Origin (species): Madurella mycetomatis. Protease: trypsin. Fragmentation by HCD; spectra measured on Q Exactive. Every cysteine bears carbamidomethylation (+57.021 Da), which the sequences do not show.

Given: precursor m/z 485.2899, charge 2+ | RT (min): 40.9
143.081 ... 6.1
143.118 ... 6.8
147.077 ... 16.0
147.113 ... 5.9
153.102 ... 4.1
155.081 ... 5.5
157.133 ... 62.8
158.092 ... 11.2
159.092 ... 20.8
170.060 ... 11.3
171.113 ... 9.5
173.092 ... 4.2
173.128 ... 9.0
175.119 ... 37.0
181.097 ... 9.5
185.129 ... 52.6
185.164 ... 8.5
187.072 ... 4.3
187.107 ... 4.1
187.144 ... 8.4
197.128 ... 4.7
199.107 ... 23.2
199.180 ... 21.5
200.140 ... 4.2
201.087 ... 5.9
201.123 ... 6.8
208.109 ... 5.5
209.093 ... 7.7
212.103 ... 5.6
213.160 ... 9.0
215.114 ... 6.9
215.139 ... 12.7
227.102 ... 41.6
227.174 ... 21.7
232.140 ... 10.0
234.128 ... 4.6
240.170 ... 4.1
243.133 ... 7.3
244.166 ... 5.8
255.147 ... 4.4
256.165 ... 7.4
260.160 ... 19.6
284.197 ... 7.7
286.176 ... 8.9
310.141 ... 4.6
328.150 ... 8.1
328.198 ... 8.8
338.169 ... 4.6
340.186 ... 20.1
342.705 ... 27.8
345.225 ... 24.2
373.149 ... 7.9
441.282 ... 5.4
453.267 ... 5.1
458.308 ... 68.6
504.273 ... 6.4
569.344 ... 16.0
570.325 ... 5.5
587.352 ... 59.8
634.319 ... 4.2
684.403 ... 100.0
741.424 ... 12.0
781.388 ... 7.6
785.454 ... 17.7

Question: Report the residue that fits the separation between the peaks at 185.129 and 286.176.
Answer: The residue matching the gap of 101.047 is threonine (T), residue mass 101.048.

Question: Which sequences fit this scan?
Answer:
1. ALTPEILGR	99%

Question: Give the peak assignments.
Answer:
int(LG-CO)	143.118
a2	157.133
y1-NH3	158.092
int(LG)	171.113
y1	175.119
int(TP-H2O)	181.097
b2	185.129
int(LT-CO)	187.144
int(LT-H2O)	197.128
int(TP)	199.107
int(IL-CO)	199.180
int(PE-H2O)	209.093
y2-NH3	215.114
int(LT)	215.139
int(PE)	227.102
int(IL)	227.174
y2	232.140
int(EI)	243.133
int(ILG)	284.197
b3	286.176
int(TPE-H2O)	310.141
int(TPE)	328.150
y3-NH3	328.198
int(PEI)	340.186
y6^2	342.705
y3	345.225
y4-NH3	441.282
int(PEIL)	453.267
y4	458.308
y5-H2O	569.344
y5-NH3	570.325
y5	587.352
y6	684.403
y7	785.454

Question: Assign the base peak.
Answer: You are looking at y6 at m/z 684.403, which corresponds to the last 6 residues (PEILGR), charge 1+.

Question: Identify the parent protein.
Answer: Pyrimidine-specific carbamoyl phosphate synthase-aspartate carbamoyl transferase (MMYC01_201865, A0A175WE74), residues 2149 to 2157 (not unique: other genes encoding it, 1).